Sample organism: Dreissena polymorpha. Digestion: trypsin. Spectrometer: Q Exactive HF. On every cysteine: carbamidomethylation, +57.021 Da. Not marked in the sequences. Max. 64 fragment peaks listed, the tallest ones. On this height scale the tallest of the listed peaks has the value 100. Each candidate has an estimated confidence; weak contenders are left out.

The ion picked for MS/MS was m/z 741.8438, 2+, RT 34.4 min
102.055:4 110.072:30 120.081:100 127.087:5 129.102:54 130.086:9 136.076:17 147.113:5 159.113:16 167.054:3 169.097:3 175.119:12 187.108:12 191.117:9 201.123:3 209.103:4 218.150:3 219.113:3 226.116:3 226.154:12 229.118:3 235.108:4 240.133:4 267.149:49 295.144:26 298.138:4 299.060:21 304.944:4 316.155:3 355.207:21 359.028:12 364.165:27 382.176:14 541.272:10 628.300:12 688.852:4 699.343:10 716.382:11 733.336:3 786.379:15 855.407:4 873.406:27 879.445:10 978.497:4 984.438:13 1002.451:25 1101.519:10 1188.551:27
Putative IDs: {"FFSVESSASGEHAK": 0.99}
PTMs: none
Elemental formula: C65H95N17O23
Calculated monoisotopic mass: 1481.6787 Da
Mass error: -3.8 ppm
Matched intensity: 79%
Bond coverage: 11 of 13
Residues whose order the peaks leave open: G10-E11
Peak annotations:
y1 147.113
y2 218.150
y3 355.207
y5 541.272
y6 628.300
y7 699.343
y8 786.379
y9 873.406
y10 1002.451
y11 1101.519
y12 1188.551
b2 295.144
b3 382.176
y1-18 129.102
y1-17 130.086
y2-17 201.123
y10-18 984.438
b3-18 364.165
a2 267.149
precursor-17(2+) 733.336
int(SV-28) 159.113
int(SV-18) 169.097
int(SV) 187.108
int(HA) 209.103
int(VE) 229.118
int(FS) 235.108
imm(E) 102.055
imm(H) 110.072
imm(F) 120.081